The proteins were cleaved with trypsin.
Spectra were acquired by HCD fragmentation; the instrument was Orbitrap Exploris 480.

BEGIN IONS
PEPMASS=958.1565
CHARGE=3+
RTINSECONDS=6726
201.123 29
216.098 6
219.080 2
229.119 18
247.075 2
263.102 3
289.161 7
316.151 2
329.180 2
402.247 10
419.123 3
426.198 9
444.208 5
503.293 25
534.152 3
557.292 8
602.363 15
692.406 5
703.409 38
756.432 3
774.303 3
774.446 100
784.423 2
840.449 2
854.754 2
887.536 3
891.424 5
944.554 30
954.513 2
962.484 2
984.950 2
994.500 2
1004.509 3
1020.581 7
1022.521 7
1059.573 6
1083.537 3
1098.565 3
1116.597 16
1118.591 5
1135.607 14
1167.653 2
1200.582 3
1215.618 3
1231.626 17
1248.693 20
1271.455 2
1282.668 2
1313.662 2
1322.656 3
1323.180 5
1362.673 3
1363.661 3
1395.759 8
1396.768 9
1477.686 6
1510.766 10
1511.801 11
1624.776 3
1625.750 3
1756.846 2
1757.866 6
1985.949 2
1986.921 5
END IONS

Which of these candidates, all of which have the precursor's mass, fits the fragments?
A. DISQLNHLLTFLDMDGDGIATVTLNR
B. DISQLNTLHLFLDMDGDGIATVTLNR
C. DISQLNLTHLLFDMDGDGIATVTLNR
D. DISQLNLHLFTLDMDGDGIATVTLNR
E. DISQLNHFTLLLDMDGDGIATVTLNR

Answer: C
Per candidate, the matched b and y ions number 24 for A, 26 for B, 28 for C, 24 for D and 23 for E.

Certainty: 99%
Explained peaks:
289.16: y2
402.25: y3
503.29: y4
602.36: y5
703.41: y6
774.45: y7
887.54: y8
944.55: y9
1059.57: y10
1116.60: y11
1231.63: y12
1362.67: y13
1477.69: y14
1624.78: y15
994.50: y18^2
1322.66: y24^2
229.12: b2
316.15: b3
444.21: b4
557.29: b5
784.42: b7
1022.52: b9
1135.61: b10
1248.69: b11
1395.76: b12
1510.77: b13
1756.85: b15
1985.95: b18
756.43: y7-18
1313.66: y24-18^2
426.20: b4-18
1004.51: b9-18
1118.59: b10-17
984.95: b18-17^2
201.12: a2
216.10: int SQ
219.08: int DM-28
247.08: int DM
263.10: int FD
329.18: int ISQ
419.12: int DMDG
1396.77: b12 M+1